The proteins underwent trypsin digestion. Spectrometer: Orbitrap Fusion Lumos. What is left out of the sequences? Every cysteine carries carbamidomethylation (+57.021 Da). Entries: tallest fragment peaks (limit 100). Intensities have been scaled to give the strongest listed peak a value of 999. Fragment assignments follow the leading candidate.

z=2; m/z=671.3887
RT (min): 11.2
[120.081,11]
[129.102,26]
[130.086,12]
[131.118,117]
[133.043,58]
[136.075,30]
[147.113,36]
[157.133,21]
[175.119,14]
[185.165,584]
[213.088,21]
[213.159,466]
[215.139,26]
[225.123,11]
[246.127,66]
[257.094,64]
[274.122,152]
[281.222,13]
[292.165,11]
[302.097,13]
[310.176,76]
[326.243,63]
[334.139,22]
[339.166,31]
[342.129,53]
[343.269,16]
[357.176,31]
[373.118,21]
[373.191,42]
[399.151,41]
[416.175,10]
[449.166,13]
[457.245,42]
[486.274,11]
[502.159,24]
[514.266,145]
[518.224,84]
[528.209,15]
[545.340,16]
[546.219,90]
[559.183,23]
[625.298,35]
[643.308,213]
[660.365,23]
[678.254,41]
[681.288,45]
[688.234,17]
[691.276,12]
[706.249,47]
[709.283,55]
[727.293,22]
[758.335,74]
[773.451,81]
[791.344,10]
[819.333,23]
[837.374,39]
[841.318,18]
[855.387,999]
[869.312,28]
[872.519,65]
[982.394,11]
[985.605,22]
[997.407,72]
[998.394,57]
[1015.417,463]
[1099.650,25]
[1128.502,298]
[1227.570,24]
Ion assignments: 175.119 y1; 545.340 y4; 660.365 y5; 773.451 y6; 872.519 y7; 985.605 y8; 1099.650 y9; 357.176 b3; 225.123 b2-H2O; 339.166 b3-H2O; 215.139 a2
Peptide: ELNLVLDEIKR (prob. 90%)
Mods: none; Molecular formula: C59H104N16O19; Calculated mass: 1340.7664 Da; Share of listed intensity explained: 6%; Precursor neutral mass: 1340.763 Da